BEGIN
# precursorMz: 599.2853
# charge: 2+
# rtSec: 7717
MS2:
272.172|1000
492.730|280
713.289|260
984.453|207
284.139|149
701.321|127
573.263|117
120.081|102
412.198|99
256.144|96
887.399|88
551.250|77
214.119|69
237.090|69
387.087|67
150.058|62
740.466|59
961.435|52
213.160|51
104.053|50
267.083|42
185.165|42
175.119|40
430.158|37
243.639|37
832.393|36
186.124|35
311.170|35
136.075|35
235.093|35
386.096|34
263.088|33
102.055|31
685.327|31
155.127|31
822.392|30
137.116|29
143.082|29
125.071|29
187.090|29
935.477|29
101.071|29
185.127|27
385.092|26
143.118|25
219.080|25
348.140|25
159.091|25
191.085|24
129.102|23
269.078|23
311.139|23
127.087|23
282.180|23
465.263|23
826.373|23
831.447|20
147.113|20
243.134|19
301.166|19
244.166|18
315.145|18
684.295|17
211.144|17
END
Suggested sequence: [+43.0058]-GLPWQGEDPR
ID confidence: 99%
Modifications: carbamylation on the N-terminus; Molecular formula: C52H76N16O17; Precursor mass error: -1.2 ppm; Matched intensity: 64%; Protein: Unconventional myosin-IXb (MYO9B, Q13459); Protein positions: 752-761
Peak labels: Q immonium = 101.071; E immonium = 102.055; W immonium = 159.091; y1 = 175.119; a2 = 186.124; internal-LP = 211.144; b2 = 214.119; internal-PW-28 = 256.144; y2 = 272.172; internal-PW = 284.139; b3 = 311.170; internal-WQ = 315.145; internal-PWQ = 412.198; internal-QGED = 430.158; y8^2+ = 492.730; y5 = 573.263; y6-17 = 684.295; y6 = 701.321; internal-PWQGED = 713.289; y7 = 887.399; y8 = 984.453

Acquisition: Biological source: Homo sapiens. Sample conditions: material: cells; strain: 143B.TK- and its rho0 derivative (mixed); method: SILAC labelling, Q Exactive; silac mix: rho0 cells versus parental 143B.TK- cells. Protein digestion was performed with trypsin. Fragmentation: HCD.